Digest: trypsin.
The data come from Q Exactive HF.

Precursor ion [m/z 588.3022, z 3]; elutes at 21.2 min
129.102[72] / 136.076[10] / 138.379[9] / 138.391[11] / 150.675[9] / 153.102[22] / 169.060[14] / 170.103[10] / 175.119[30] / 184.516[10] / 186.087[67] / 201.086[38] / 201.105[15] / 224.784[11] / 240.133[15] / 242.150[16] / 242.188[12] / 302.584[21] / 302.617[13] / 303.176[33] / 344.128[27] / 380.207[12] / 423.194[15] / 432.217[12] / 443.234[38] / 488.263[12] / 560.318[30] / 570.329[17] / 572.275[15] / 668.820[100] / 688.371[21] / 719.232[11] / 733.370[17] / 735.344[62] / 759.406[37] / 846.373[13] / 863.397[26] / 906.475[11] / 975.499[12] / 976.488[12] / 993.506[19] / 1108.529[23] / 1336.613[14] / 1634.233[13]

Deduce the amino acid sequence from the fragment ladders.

The precursor at m/z 588.3022 with charge 3+ has a neutral mass of 1761.885 Da.

y series, C-terminal end first, starting from the mass of water plus a proton (19.018):
y1 175.119: +156.101 = R
y2 303.176: +128.057 = Q
y3 432.217: +129.041 = E
y4 560.318: +128.101 = K
y5 688.371: +128.053 = Q
y6 759.406: +71.035 = A
y7 906.475: +147.069 = F
y8 993.506: +87.031 = S
y9 1108.529: +115.023 = D
y11 1336.613: +228.084 = a gap that may be M + P, or N + N (this step gives no order)
Gap between the last y ion and the whole peptide (MH+): 426.28 = an open gap

Partial sequence: [426.28 Da][228.084 Da]DSFAQKEQR.

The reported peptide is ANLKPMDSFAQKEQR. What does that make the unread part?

426.28 Da is ANLK, whose residues add up to 426.259.
228.084 Da is PM, whose residues add up to 228.093.
Calculated mass 1761.883 Da; observed 1761.885 Da.

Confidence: very strong, 99%
Peak labels:
m/z 169.060: b2-17
m/z 175.119: y1
m/z 186.087: b2
m/z 303.176: y2
m/z 344.128: internal PMD
m/z 380.207: y6^2
m/z 432.217: y3
m/z 560.318: y4
m/z 668.820: y11^2
m/z 688.371: y5
m/z 759.406: y6
m/z 906.475: y7
m/z 975.499: y8-18
m/z 976.488: y8-17
m/z 993.506: y8
m/z 1108.529: y9
m/z 1336.613: y11
Probably co-isolated: AEIQYEPNGR, charge 2, m/z 588.79; its peaks: b2 201.086, y4 443.234, y5 572.275, y6 735.344, y7 863.397